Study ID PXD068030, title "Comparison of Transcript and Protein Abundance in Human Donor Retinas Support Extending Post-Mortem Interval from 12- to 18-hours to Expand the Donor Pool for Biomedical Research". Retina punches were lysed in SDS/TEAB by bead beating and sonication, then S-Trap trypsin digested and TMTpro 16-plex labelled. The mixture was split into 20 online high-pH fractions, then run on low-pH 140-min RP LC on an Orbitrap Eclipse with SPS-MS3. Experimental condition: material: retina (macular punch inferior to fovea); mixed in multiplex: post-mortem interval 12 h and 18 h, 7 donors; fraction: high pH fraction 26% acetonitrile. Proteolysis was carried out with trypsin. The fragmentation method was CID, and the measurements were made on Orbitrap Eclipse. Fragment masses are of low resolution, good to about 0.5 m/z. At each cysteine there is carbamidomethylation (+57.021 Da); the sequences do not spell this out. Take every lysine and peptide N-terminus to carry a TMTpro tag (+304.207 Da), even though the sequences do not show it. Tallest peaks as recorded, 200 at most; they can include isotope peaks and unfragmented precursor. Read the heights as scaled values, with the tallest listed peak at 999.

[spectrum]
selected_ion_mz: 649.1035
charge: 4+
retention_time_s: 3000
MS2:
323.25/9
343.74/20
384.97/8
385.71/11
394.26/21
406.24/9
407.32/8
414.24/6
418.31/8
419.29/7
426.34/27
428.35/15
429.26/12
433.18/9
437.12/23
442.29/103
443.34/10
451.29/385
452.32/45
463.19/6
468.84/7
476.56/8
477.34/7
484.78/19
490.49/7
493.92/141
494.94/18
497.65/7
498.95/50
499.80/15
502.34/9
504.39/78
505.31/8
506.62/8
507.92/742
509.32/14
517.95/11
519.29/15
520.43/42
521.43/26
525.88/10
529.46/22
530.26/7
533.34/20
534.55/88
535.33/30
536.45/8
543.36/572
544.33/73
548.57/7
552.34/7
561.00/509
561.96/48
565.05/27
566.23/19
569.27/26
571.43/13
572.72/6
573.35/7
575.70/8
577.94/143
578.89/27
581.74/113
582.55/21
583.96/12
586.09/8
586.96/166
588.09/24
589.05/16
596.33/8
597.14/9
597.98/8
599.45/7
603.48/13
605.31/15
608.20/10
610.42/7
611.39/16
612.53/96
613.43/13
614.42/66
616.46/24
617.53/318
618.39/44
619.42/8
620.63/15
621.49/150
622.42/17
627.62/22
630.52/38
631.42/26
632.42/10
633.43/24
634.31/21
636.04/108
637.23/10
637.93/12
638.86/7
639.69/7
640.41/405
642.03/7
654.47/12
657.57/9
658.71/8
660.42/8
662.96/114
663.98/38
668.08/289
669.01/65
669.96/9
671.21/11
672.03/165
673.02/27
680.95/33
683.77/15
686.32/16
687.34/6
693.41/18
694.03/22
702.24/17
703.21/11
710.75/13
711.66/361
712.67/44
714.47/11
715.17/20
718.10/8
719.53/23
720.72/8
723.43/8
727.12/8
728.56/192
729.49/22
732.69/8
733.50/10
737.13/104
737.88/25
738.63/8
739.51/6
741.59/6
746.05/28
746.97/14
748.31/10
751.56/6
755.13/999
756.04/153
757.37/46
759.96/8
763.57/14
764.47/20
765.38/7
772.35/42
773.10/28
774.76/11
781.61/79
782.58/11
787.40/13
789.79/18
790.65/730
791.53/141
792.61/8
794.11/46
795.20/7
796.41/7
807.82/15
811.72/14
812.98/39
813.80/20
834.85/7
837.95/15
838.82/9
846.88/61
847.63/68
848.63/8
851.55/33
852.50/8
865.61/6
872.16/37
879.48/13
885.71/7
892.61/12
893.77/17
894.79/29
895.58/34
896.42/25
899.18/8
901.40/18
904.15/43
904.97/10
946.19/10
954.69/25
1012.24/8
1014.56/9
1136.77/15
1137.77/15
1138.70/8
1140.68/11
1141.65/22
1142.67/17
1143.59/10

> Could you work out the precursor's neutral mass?
M = (m/z − 1.00728) × 4 = 2592.385 Da.

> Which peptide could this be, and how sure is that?
1. HEDTNLASSTIIRPGMDK - 99%

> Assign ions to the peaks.
442.29 b(1)
443.34 b(1) 13C
451.29 y(1)
452.32 y(1) 13C
507.92 b(6)²⁺
543.36 a(2) or b(7)²⁺
561.00 y(7)²⁺
581.74 b(13)³⁺
586.96 b(8)²⁺
617.53 y(8)²⁺
621.49 b(9)-H2O²⁺
668.08 y(9)²⁺
672.03 b(10)-H2O²⁺
680.95 b(10)²⁺
711.66 y(10)²⁺
728.56 b(11)-H2O²⁺
755.13 y(11)²⁺
790.65 y(12)²⁺
794.11 b(12)²⁺
851.55 y(5)
852.50 y(5) 13C
872.16 b(13)²⁺
904.15 y(14)²⁺
954.69 y(15)²⁺

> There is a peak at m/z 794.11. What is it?
The annotation at m/z 794.11 is b(12)²⁺, which stands for the first 12 residues (HEDTNLASSTII), charge 2+.

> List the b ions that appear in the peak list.
b1, b6, b8, b10, b12 and b13.